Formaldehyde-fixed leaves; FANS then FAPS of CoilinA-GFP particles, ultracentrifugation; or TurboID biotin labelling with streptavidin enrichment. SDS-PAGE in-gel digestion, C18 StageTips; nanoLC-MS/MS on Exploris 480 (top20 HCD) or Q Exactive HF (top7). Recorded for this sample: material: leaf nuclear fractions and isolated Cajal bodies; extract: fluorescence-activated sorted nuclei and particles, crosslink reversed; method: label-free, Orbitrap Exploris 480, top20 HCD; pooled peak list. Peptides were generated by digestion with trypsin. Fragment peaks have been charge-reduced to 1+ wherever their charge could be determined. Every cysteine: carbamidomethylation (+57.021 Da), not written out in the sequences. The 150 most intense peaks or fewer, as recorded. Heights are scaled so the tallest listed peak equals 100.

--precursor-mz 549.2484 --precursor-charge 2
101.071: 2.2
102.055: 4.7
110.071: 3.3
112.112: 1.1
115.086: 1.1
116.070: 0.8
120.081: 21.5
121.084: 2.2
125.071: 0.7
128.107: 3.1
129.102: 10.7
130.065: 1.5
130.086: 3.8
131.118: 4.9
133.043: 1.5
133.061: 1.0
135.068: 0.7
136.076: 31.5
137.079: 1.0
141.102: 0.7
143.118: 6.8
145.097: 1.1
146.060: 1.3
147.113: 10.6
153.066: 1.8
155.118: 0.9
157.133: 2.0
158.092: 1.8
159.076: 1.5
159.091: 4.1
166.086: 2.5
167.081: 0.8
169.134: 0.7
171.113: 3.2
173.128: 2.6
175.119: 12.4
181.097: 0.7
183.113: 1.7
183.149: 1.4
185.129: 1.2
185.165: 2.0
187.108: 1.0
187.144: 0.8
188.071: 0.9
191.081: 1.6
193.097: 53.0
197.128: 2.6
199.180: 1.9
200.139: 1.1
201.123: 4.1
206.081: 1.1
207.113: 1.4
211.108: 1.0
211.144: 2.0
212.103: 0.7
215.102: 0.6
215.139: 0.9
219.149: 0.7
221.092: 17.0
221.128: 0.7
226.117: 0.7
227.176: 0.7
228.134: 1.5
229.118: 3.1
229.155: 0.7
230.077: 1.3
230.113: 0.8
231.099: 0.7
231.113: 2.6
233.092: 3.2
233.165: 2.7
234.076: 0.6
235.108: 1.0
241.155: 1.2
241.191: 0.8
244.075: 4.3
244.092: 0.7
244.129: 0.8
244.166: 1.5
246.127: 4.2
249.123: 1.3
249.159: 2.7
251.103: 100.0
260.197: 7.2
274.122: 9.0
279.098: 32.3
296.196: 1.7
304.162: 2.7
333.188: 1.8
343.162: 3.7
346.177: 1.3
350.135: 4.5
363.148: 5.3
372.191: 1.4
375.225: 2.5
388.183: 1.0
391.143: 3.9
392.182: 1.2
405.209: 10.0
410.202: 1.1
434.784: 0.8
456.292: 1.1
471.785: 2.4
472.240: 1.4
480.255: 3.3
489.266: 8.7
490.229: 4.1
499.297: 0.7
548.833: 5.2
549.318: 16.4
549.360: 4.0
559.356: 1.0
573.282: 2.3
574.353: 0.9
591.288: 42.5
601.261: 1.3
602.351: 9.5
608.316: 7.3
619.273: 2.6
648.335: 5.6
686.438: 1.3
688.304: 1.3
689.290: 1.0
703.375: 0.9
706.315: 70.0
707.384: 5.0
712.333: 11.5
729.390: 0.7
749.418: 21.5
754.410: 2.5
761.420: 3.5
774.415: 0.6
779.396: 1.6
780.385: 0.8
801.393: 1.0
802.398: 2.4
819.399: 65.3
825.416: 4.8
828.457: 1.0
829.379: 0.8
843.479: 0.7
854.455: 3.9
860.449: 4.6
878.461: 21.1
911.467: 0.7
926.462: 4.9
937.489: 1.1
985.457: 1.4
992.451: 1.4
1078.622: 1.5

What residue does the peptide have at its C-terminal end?
R, that is, arginine.

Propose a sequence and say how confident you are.
DYLDWTER
ID confidence: firm
Lower-ranked matches: n/a

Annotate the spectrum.
  102.055 immonium E
  136.076 immonium Y
  137.079 immonium Y isotope
  158.092 y1-NH3
  159.091 immonium W
  175.119 y1
  201.123 internal-LD-CO
  229.118 internal-LD
  231.099 internal-TE
  251.103 a2
  279.098 b2
  304.162 y2
  388.183 y3-NH3
  392.182 b3
  405.209 y3
  410.202 y6++
  573.282 y4-H2O
  591.288 y4
  688.304 y5-H2O
  689.290 y5-NH3
  706.315 y5
  801.393 y6-H2O
  819.399 y6